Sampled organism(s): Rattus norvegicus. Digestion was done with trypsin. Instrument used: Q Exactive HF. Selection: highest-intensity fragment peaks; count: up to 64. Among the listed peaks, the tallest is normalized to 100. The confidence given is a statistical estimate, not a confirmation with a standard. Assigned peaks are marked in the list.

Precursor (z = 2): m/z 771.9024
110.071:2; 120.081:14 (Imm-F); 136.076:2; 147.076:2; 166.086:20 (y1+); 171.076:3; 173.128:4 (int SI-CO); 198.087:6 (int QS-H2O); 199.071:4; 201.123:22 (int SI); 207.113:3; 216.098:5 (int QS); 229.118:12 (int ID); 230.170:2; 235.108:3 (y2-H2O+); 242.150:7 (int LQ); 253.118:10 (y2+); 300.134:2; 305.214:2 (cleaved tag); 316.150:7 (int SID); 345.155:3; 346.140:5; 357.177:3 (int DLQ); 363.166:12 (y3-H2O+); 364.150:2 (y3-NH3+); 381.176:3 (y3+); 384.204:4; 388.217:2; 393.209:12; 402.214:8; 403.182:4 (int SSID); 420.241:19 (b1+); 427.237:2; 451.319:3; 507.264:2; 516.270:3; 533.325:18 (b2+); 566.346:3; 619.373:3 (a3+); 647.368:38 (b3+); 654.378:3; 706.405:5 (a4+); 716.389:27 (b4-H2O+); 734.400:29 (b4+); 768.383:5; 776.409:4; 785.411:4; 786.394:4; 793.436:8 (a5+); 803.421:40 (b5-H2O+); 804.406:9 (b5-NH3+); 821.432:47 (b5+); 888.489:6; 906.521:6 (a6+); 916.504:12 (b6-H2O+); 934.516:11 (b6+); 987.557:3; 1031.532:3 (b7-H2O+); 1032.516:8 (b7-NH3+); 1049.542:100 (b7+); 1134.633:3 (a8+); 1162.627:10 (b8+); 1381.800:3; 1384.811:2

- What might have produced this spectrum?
  (tmtpro)-DLNSSIDLQSF (prob. 99%)

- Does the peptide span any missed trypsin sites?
  None present.

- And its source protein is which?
  Ras/Rap GTPase-activating protein SynGAP (Syngap1, Q9QUH6), residues 762 to 772.

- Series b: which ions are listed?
  b1, b2, b3, b4, b5, b6, b7 and b8.